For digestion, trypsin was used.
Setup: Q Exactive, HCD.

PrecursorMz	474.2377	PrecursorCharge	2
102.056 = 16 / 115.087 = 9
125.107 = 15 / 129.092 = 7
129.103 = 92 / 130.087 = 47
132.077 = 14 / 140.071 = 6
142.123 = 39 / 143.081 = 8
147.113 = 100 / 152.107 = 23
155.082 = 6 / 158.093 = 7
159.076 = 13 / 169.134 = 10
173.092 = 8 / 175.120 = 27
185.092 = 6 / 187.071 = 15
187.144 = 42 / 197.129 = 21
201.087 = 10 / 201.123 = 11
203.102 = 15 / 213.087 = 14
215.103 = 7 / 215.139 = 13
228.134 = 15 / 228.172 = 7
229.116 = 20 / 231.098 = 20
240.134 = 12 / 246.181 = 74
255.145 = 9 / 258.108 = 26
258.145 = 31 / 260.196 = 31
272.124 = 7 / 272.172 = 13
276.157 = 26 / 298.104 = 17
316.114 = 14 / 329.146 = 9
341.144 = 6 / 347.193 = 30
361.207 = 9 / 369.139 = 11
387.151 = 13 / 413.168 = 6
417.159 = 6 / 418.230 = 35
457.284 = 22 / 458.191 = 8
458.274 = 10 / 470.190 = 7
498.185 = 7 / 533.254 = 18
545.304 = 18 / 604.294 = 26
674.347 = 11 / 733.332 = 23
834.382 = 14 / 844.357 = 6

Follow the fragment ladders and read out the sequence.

The 2+ precursor at m/z 474.2377 corresponds to a neutral mass of 946.461 Da.

y ladder as read from the C-terminus, with water plus a proton (19.018) as the base:
y1 147.113: +128.095 = K
y2 276.157: +129.044 = E
y3 347.193: +71.036 = A
y4 418.230: +71.037 = A
y5 533.254: +115.024 = D
y6 604.294: +71.040 = A
y7 733.332: +129.038 = E
y8 834.382: +101.050 = T
From the end of the y ladder to the whole peptide (MH+): 113.09 = L/I

LTEADAAEK, calculated mass 946.461 Da, is the peptide that was matched. The steps do not tell L from I, so the letters chosen there are not shown by the ladders.

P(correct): 99%
What each peak is: 147.11: y1, 276.16: y2, 347.19: y3, 418.23: y4, 533.25: y5, 604.29: y6, 733.33: y7, 834.38: y8, 215.14: b2, 129.10: y1-H2O, 130.09: y1-NH3, 258.15: y2-H2O, 197.13: b2-H2O, 187.14: a2, 258.11: int. ADA, 272.12: int. AAE, 298.10: int. EAD-H2O, 316.11: int. EAD, 329.15: int. ADAA, 387.15: int. EADA, 417.16: int. TEAD, 102.06: immonium E